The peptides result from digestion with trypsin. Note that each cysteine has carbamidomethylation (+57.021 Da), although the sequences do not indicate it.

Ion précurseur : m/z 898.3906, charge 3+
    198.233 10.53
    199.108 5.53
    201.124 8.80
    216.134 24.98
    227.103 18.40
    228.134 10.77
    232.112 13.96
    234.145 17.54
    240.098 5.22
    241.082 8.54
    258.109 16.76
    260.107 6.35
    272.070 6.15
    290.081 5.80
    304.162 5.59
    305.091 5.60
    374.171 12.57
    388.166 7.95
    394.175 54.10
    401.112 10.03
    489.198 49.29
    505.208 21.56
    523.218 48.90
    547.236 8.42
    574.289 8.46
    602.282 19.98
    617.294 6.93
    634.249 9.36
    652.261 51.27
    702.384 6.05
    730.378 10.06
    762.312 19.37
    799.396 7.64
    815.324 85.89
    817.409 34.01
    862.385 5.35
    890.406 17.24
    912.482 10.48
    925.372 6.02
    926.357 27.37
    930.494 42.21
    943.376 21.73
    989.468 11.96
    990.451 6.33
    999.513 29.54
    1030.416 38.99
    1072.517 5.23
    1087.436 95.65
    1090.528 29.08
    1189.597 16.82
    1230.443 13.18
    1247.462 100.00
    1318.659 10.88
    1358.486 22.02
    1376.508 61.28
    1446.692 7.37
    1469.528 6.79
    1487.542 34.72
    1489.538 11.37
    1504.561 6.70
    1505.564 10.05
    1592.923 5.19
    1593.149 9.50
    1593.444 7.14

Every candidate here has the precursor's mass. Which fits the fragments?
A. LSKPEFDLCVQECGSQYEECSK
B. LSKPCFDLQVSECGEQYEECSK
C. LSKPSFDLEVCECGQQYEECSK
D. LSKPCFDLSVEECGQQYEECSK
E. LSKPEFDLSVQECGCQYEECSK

A (LSKPEFDLCVQECGSQYEECSK). How many b and y ions does each candidate match? 18 for A, 8 for B, 7 for C, 8 for D and 10 for E.

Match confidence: 99%
Ions assigned:
PE-CO internal 199.108
b2 201.124
y2-H2O 216.134
PE internal 227.103
VQ internal 228.134
CV-CO internal 232.112
y2 234.145
QE-H2O internal 240.098
QE internal 258.109
CV internal 260.107
EC-H2O internal 272.070
EC internal 290.081
CGS internal 305.091
PEF internal 374.171
CVQ internal 388.166
y3 394.175
PEFD internal 489.198
y4-H2O 505.208
y4 523.218
PEFDL internal 602.282
y5-H2O 634.249
y5 652.261
b6 702.384
PEFDLC internal 762.312
b7-H2O 799.396
y6 815.324
b7 817.409
b8-H2O 912.482
y7-H2O 925.372
y7-NH3 926.357
b8 930.494
y7 943.376
y8 1030.416
b9-H2O 1072.517
y9 1087.436
b9 1090.528
b10 1189.597
y10-NH3 1230.443
y10 1247.462
y11 1376.508
b12 1446.692
y12-NH3 1487.542
y12 1504.561
y12 M+1 1505.564